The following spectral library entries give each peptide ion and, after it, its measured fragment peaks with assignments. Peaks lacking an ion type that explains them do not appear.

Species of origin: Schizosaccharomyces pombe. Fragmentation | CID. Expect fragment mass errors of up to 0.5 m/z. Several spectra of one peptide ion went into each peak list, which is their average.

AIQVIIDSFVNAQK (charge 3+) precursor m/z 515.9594
(397.30, 20) = y7^2
(455.00, 51) = y8^2
(460.50, 51) = y4
(485.40, 76) = b9-H2O^2
(494.30, 56) = b9^2
(525.30, 54) = b5
(544.00, 30) = b10^2
(559.30, 100) = y5
(638.60, 31) = b6
(681.50, 66) = y12^2
(840.40, 21) = b8
Est. probability: 99%

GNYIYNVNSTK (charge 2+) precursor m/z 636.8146
(335.20, 24) = y3 or b3
(448.10, 19) = b4
(449.20, 19) = y4
(583.30, 13) = a5
(608.40, 18) = y10^2
(662.30, 30) = y6
(807.30, 19) = b7-NH3 or y7-H2O
(825.40, 100) = y7
(826.40, 22) = y7 13C
(938.50, 41) = y8
Est. probability: 99%

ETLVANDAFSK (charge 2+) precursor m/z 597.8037
(234.10, 4) = y2
(326.10, 8) = b3-H2O
(381.30, 5) = y3
(425.10, 25) = b4-H2O
(443.10, 7) = b4
(452.20, 4) = y4
(496.20, 13) = b5-H2O
(567.20, 20) = y5
(568.10, 4) = y5 13C
(681.30, 27) = y6
(682.20, 6) = y6 13C
(735.40, 7) = y7-NH3
(752.20, 100) = y7
(753.30, 22) = y7 13C
(796.40, 4) = b8-H2O
(851.40, 19) = y8
(852.60, 6) = y8 13C
(964.40, 9) = y9
Est. probability: 99%